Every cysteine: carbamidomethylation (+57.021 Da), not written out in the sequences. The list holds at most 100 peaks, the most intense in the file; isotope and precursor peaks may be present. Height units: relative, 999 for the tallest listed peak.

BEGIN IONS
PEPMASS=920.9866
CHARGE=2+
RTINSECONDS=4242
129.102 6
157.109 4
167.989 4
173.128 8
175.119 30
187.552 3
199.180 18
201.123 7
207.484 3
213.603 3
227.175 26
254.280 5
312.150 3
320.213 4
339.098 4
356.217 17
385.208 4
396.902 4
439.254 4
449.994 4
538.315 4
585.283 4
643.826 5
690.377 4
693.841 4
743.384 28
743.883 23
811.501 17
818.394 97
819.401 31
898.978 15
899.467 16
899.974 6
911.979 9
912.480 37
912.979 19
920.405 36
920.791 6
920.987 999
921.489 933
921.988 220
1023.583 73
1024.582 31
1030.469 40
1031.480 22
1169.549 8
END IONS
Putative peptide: LLEVTVRPDAGQCNLR
How sure: 90%
Competing matches: nothing close
Formula: C77H133N25O25S
Precursor mass error: -2.1 ppm
Bond coverage: 6 of 15
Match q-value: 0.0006
From protein: Importin N-terminal domain-containing protein (NEMVEDRAFT_v1g182805, A7RWP4)
Measured neutral mass: 1839.959 Da
Order not shown by the fragments: T5-R7, P8-D9, A10-L15
Fragment ions: 157.109 (y1-H2O), 173.128 (int(VT-CO)), 175.119 (y1), 199.180 (a2), 201.123 (int(VT)), 227.175 (b2), 356.217 (b3), 538.315 (b5-H2O), 585.283 (y10-NH3^2), 693.841 (y12^2), 743.384 (y13^2), 743.883 (y13^2 isotope), 811.501 (b7), 818.394 (y7), 819.401 (y7 isotope), 911.979 (parent-H2O^2), 912.480 (parent-NH3^2), 912.979 (parent-NH3^2 isotope), 920.987 (parent^2), 921.489 (parent^2 isotope), 921.988 (parent^2 2nd isotope), 1023.583 (b9), 1024.582 (b9 isotope), 1030.469 (y9), 1031.480 (y9 isotope), 1169.549 (y10-NH3)

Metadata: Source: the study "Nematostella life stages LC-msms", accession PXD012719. Sample from Nematostella vectensis. Peptides were produced with trypsin as the protease. Which instrument and fragmentation? Q Exactive and HCD.